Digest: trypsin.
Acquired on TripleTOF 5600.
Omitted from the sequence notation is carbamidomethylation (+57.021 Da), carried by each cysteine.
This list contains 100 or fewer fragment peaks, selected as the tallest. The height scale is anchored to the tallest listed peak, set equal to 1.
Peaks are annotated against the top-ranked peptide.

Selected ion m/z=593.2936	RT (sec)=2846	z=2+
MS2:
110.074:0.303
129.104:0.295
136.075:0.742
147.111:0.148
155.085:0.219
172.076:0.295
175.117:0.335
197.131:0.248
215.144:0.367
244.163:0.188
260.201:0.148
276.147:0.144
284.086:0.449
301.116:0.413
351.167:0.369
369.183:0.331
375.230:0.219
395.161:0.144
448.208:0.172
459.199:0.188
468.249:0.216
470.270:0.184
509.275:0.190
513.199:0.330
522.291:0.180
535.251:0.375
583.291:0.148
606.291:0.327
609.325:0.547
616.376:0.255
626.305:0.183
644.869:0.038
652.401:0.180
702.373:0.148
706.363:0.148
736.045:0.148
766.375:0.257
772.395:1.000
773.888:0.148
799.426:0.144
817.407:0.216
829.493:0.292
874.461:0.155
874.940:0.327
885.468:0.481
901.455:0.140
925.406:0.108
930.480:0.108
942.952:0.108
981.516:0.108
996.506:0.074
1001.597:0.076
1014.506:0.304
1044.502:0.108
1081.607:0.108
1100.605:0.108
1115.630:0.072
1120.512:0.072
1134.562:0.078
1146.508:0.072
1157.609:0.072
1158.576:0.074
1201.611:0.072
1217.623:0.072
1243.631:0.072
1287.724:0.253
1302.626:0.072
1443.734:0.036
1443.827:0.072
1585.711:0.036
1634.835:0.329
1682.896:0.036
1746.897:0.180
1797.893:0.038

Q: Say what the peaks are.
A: y6 = 772.395, Imm-Y = 136.075, y5 = 609.325, y7 = 885.468, b3-17 = 284.086, b3 = 301.116, YSFD internal = 513.199, y8 = 1014.506, y3 = 375.230, y4 = 522.291, y1 = 147.111, y2 = 260.201, y8-18 = 996.506

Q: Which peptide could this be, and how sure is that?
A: GNEIYSFDIK (99%)

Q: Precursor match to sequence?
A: Calculated m/z 593.2930 implies an error of +1.1 ppm.

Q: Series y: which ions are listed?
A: y1, y2, y3, y4, y5, y6, y7 and y8.

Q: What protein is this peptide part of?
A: Hemopexin (hpxb, A0A8C1ZVV5), residues 176 to 185 (not unique: other genes encoding it, 1).